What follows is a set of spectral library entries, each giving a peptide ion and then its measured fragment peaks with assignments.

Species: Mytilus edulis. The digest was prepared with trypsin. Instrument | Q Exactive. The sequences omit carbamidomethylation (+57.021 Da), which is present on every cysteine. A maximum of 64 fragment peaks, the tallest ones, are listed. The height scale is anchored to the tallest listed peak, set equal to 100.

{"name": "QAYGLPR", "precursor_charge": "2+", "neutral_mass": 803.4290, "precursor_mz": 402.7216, "mass_to_charge": [70.0654, 72.0811, 74.0603, 83.0605, 84.0446, 84.0809, 86.0966, 101.0710, 102.0548, 112.0867, 115.0863, 120.0807, 127.0862, 129.1020, 130.0857, 136.0752, 140.0814, 143.1174, 147.1122, 154.0969, 155.0810, 158.0916, 169.1324, 171.1121, 172.1074, 173.1279, 175.1184, 182.0917, 183.0755, 197.1280, 199.1069, 200.1025, 207.1113, 212.1383, 215.1379, 221.0920, 226.1539, 227.1018, 246.1793, 255.1441, 272.1708, 303.1720, 306.1579, 317.2171, 318.1437, 337.1854, 339.6763, 346.1377, 356.1447, 381.2466, 385.2543, 393.7149, 405.2271, 430.3014, 442.2757, 487.2629, 515.2629, 545.2910, 561.2959, 563.2935, 605.3383, 626.4172, 642.3513, 676.3751], "intensity": [54, 22, 4, 14, 18, 17, 51, 11, 9, 3, 6, 8, 3, 17, 9, 100, 4, 4, 14, 44, 27, 4, 5, 3, 15, 11, 22, 33, 6, 10, 4, 6, 4, 3, 8, 5, 4, 6, 6, 33, 40, 3, 4, 4, 5, 4, 4, 11, 6, 4, 11, 36, 5, 7, 80, 3, 3, 4, 4, 8, 65, 3, 3, 12], "ann": ["imm. P", "", "", "", "imm. Q-NH3", "", "imm. L/I", "a1", "", "imm. R-NH3", "", "", "", "", "", "imm. Y", "", "int GL-CO", "", "", "", "y1-NH3", "", "int GL", "a2", "", "y1", "b2-H2O", "b2-NH3", "", "", "b2", "", "", "", "int YG", "", "", "", "y2-NH3", "y2", "y5(2+)", "", "", "", "", "", "b3-NH3", "", "", "y3", "precursor-H2O(2+)", "", "", "y4", "", "b5-H2O", "", "", "", "y5", "", "", "y6"]}
Chance of being right: 99%

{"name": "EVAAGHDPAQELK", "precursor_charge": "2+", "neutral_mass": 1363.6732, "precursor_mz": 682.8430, "mass_to_charge": [101.0708, 102.0548, 110.0709, 129.1018, 130.0860, 136.0750, 147.1123, 156.1009, 167.0919, 183.1120, 195.0875, 201.1226, 211.1074, 229.1173, 240.1324, 253.0918, 254.1483, 258.1077, 260.1956, 282.1444, 297.1550, 300.1543, 309.1656, 310.1127, 371.2285, 381.1504, 389.2361, 426.1976, 452.1869, 469.2404, 497.7497, 500.2675, 517.2940, 533.2673, 537.2756, 539.2787, 541.2245, 547.2601, 549.2376, 551.2572, 553.2476, 565.2730, 568.7864, 618.3179, 662.2861, 673.8373, 678.2775, 680.2974, 685.3846, 735.3016, 748.3275, 800.4119, 806.3361, 830.3722, 848.3865, 877.3781, 937.4710, 958.4313, 976.4386, 994.4911, 1065.5291, 1087.4797, 1105.4884, 1136.5632], "intensity": [8, 14, 19, 43, 21, 5, 32, 5, 5, 21, 9, 72, 8, 27, 6, 14, 7, 6, 28, 17, 8, 19, 5, 14, 8, 17, 10, 14, 23, 12, 18, 5, 6, 15, 7, 11, 6, 6, 6, 5, 5, 7, 24, 5, 26, 14, 5, 25, 100, 6, 5, 27, 7, 9, 13, 9, 17, 7, 8, 30, 14, 8, 16, 20], "ann": ["imm. Q", "a1", "imm. H", "y1-H2O", "y1-NH3", "", "y1", "", "int GH-CO", "", "int GH", "a2", "b2-H2O", "b2", "", "int HD", "", "int QE", "y2", "b3-H2O", "int PAQ", "b3", "", "int GHD", "y3-H2O", "int AGHD", "y3", "int PAQE", "", "y8(2+)", "y9(2+)", "y4-NH3", "y4", "y10(2+)", "a6", "int PAQEL", "", "b6-H2O", "", "", "b11(2+)", "b6", "y11(2+)", "y12(2+)", "b7-H2O", "precursor-H2O(2+)", "", "b7", "y6", "", "", "y7", "", "b9-H2O", "b9", "", "y8", "b10-H2O", "b10", "y9", "y10", "b11-H2O", "b11", "y11"]}
Chance of being right: 99%

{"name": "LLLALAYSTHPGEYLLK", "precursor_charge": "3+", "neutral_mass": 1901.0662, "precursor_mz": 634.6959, "mass_to_charge": [136.0753, 141.1016, 143.1171, 147.1126, 155.0811, 157.1328, 159.0911, 169.0964, 171.1114, 173.1283, 175.1187, 183.1121, 183.1489, 185.1276, 186.1240, 187.1435, 197.1283, 199.1797, 200.1390, 201.1230, 207.1129, 211.1428, 213.1602, 215.1376, 217.1364, 227.1746, 242.1484, 256.1664, 282.1787, 298.2108, 310.1150, 311.1731, 404.5970, 420.2228, 447.1792, 461.1892, 483.2589, 492.8912, 517.2803, 519.2621, 533.2653, 558.2056, 560.2767, 594.2747, 595.2927, 607.3513, 611.2982, 613.9415, 654.3343, 689.8555, 690.3361, 703.3422, 714.3666, 746.3885, 782.4013, 819.4631, 884.4362, 1006.9604, 1042.5482, 1144.5902, 1145.5751, 1307.6670, 1378.6722, 1616.1423], "intensity": [81, 17, 9, 40, 9, 14, 40, 12, 10, 10, 38, 9, 16, 50, 10, 39, 12, 92, 10, 51, 9, 9, 10, 12, 19, 83, 10, 10, 9, 35, 11, 11, 11, 9, 11, 11, 10, 11, 13, 10, 10, 21, 13, 12, 14, 9, 11, 12, 13, 20, 19, 13, 13, 13, 16, 100, 13, 15, 12, 20, 15, 14, 21, 14], "ann": ["imm. Y", "", "", "y1", "", "", "", "", "", "", "", "", "", "", "", "y3(2+)", "", "a2", "", "", "", "", "", "", "", "b2", "", "int ALA", "", "int LLA", "", "", "", "", "", "", "", "", "", "", "", "", "", "", "", "", "", "", "y11(2+)", "y12(2+)", "", "", "", "y13(2+)", "", "y7", "", "", "", "y10", "", "y11", "", ""]}
Chance of being right: 99%

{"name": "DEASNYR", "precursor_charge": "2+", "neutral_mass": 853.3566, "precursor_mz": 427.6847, "mass_to_charge": [60.0448, 70.0291, 70.0655, 72.0811, 74.0605, 84.0446, 84.0810, 86.0966, 87.0555, 88.0394, 98.0236, 101.1072, 102.0549, 104.0526, 110.0712, 112.0869, 115.0865, 120.0806, 129.0653, 129.1019, 130.0859, 133.0428, 136.0754, 147.0762, 147.1124, 154.0491, 155.0810, 157.0603, 158.0919, 172.0597, 175.1185, 181.0603, 183.0757, 185.0547, 199.0709, 200.0544, 202.0819, 217.0812, 226.1180, 226.1541, 244.1281, 244.1651, 245.0760, 246.1263, 272.1705, 321.1550, 325.1854, 338.1813, 363.2362, 401.2859, 418.1693, 418.7730, 435.1956, 452.2227, 476.2753, 500.3545, 522.2285, 539.2556, 591.3099, 592.2843, 593.2684, 610.2925, 628.4134, 725.4646], "intensity": [5, 5, 57, 15, 8, 25, 100, 30, 8, 26, 5, 6, 25, 5, 19, 6, 7, 19, 3, 43, 8, 4, 22, 4, 11, 4, 4, 6, 9, 6, 35, 35, 3, 4, 18, 4, 5, 82, 12, 5, 23, 4, 41, 6, 5, 11, 5, 13, 11, 5, 4, 4, 7, 12, 3, 14, 4, 43, 4, 8, 5, 83, 13, 35], "ann": ["imm. S", "", "", "", "", "imm. E-H2O", "", "", "imm. N", "a1", "", "", "imm. E", "", "", "imm. R-NH3", "", "", "", "", "", "", "imm. Y", "", "", "", "", "", "y1-NH3", "", "y1", "", "", "", "", "", "", "a2", "", "", "", "", "b2", "", "", "y2-NH3", "", "y2", "", "", "", "", "y3-NH3", "y3", "", "", "y4-NH3", "y4", "", "y5-H2O", "y5-NH3", "y5", "", ""]}
Chance of being right: 99%

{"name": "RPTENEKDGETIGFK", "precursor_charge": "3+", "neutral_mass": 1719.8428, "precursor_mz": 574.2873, "mass_to_charge": [120.0804, 129.1017, 130.0857, 136.0750, 147.1122, 154.0492, 157.1078, 171.0755, 173.1278, 175.1184, 177.1013, 185.0916, 201.1226, 213.0859, 215.1376, 231.0966, 240.1327, 246.1796, 254.1604, 294.1796, 302.0955, 330.1659, 351.2011, 355.2052, 357.2129, 385.1346, 410.6969, 435.2003, 456.2521, 464.2855, 468.2895, 472.2826, 476.7259, 484.2508, 485.7316, 532.2923, 553.2719, 565.3348, 568.6151, 569.3428, 578.7597, 581.2611, 598.2910, 620.2767, 629.2864, 672.3250, 682.3129, 699.3392, 709.3260, 710.3104, 711.3682, 727.3341, 744.3591, 751.3932, 826.4019, 839.4143, 848.4020, 855.4365, 866.4220, 890.4060, 937.4329, 993.3952, 994.5197, 1130.4459], "intensity": [36, 100, 37, 12, 42, 10, 9, 5, 5, 26, 8, 5, 8, 8, 5, 4, 16, 12, 22, 22, 11, 17, 48, 14, 5, 10, 10, 10, 5, 18, 13, 9, 10, 33, 17, 18, 9, 16, 12, 16, 10, 9, 56, 19, 11, 5, 17, 60, 9, 17, 13, 67, 28, 39, 28, 4, 11, 15, 78, 20, 10, 5, 10, 10], "ann": ["imm. F", "y1-H2O", "y1-NH3", "", "y1", "", "", "", "", "", "", "", "", "int TE-H2O", "int TI", "int TE", "", "", "b2", "y2", "int DGE", "", "y3", "b3", "", "", "", "", "a4", "y4", "", "", "b8-H2O(2+)", "b4", "b8(2+)", "", "y10-H2O(2+)", "y5", "precursor-NH3(3+)", "", "b10(2+)", "b5-NH3", "b5", "b11-H2O(2+)", "b11(2+)", "", "", "a6", "b6-H2O", "b6-NH3", "", "b6", "", "y7", "", "", "", "b7", "y8", "", "", "", "y9", ""]}
Chance of being right: 99%